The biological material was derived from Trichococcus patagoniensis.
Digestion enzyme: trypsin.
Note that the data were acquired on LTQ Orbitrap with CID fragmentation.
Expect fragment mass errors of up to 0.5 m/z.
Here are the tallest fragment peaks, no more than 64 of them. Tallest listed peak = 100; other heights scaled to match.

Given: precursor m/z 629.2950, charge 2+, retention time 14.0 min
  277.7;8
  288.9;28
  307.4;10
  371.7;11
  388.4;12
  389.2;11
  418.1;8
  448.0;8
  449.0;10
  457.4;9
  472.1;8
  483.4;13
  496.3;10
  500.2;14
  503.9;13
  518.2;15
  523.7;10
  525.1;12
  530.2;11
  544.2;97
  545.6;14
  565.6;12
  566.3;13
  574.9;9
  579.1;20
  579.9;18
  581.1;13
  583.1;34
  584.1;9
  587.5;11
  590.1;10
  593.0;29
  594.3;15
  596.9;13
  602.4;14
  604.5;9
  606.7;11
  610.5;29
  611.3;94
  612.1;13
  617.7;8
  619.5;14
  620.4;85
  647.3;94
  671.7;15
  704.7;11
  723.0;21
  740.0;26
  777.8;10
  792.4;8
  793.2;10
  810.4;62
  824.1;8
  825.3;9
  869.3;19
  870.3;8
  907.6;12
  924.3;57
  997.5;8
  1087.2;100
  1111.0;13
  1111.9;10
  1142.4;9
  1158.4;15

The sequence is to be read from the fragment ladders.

The precursor is at m/z 629.2950, its charge is 2+, and its neutral mass is 1256.575 Da.

From a start of water plus a proton (19.018), the y ions read from the C-terminal end:
y? 518.2: +499.2 = unidentified residues
y? 647.3: +129.1 = E
y? 810.4: +163.1 = Y
y? 924.3: +113.9 = N
y? 1087.2: +162.9 = Y
y? 1158.4: +71.2 = A
Between the last y ion and the whole peptide (MH+): 99.2 = V

b series, N-terminal residue first, counted from a proton (1.007):
b? 448.0: +447.0 = unidentified residues
b? 611.3: +163.3 = Y
b? 869.3: +258.0 = maybe E + E
b? 997.5: +128.2 = K/Q
Difference between MH+ less water and the last b ion: 242.1 = tentatively E + L/I, or K/Q + N, order unknown

Across the two ladders, b 869.3 to the complement of y 518.2: 128.9 = E

Sequence with mass gaps: VAYNYEE(K/Q)[242.1].

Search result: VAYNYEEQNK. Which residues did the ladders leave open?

NK accounts for the 242.1 gap (calc. 242.138).
Peptide mass: 1256.567 Da (calculated).

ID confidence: 0.99
Annotation: b4 = 448.0; y4-H2O = 500.2; y4 = 518.2; y8^2 = 544.2; b5-NH3 = 594.3; b5 = 611.3; b5+i = 612.1; precursor-H2O^2 = 620.4; y5 = 647.3; y6-H2O = 792.4; y6 = 810.4; b7 = 869.3; b7+i = 870.3; y7 = 924.3; b8 = 997.5; y8 = 1087.2; y9 = 1158.4